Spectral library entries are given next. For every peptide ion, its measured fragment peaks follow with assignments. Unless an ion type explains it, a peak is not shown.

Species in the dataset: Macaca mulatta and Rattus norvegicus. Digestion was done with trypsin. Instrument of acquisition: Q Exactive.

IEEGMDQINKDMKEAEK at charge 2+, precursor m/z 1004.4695
147.1121 34 y1+
215.1383 83 a2+
243.1332 92 b2+
258.1443 33 y2-H2O+
276.1534 27 y2+
330.1648 100 y3-NH3+
347.1891 60 y3+
458.2216 26 y4-H2O+
476.2325 22 y4+
735.3682 70 y6+
818.8868 34 y14++
883.4037 32 y15++
978.4812 38 y8+
1092.5315 86 y9+
1205.6182 35 y10+
1273.5675 64 b11+
1448.7090 28 y12+
Reliability: almost certain, 99%

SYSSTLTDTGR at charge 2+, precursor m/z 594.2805
86.0966 29 imm(L/I)
112.0864 2 imm(R-NH3)
136.0751 24 imm(Y)
158.0918 2 y1-NH3+
175.1185 14 y1+
187.1431 3 internal-TL-CO
215.1378 10 internal-TL
223.1066 100 a2+
251.1019 24 b2+
320.1234 5 b3-H2O+
333.1864 26 y3+
338.1342 6 b3+
373.1953 6 y7-H2O++
448.2118 6 y4+
549.2599 23 y5+
662.3453 20 y6+
763.3915 16 y7+
833.4047 4 y8-NH3+
850.4232 20 y8+
919.4391 5 y9-H2O+
937.4541 46 y9+
Reliability: almost certain, 99%

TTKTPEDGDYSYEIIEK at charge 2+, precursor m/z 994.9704
147.1125 7 y1+
175.1073 5 a2+
203.1026 6 b2+
212.1391 6 internal-TK-H2O
227.1020 5 internal-PE
230.1497 13 internal-TK
258.1443 14 y2-H2O+
276.1554 13 y2+
313.1866 11 b3-H2O+
331.1972 27 b3+
342.1307 5 internal-PED
389.2389 14 y3+
404.2526 2 a4+
414.2344 18 b4-H2O+
432.2452 72 b4+
502.3251 9 y4+
514.1761 7 internal-PEDGD
631.3640 8 y5+
677.2435 4 internal-PEDGDY
744.3149 2 b13++
773.3615 3 b7+
779.3563 9 y13++
794.4250 5 y6+
829.8745 4 y14++
881.4612 9 y7+
893.9204 2 y15++
986.4612 4 parent-NH3++
1044.5253 16 y8+
1216.5718 17 y10+
1331.5990 11 y11+
1460.6447 5 y12+
1487.6257 6 b13+
1539.6809 6 y13-H2O+
1557.6952 100 y13+
1600.6954 5 b14+
1640.7300 5 y14-H2O+
1658.7451 19 y14+
Reliability: almost certain, 99%

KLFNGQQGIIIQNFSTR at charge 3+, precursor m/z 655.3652
143.1178 38 internal-GI-CO
171.1134 18 internal-GI
175.1191 51 y1+
242.1503 17 internal-IQ
363.1996 17 y3+
437.2289 8 b8++
510.2661 24 y4+
624.3090 65 y5+
688.3763 18 b6+
735.3458 28 y6-NH3+
752.3649 100 y6+
788.4286 9 y14++
848.4312 7 y7-NH3+
855.4430 7 b8-H2O+
865.4484 95 y7+
873.4559 50 b8+
978.5376 76 y8+
986.5471 55 b9+
1099.6245 23 b10+
Reliability: almost certain, 99%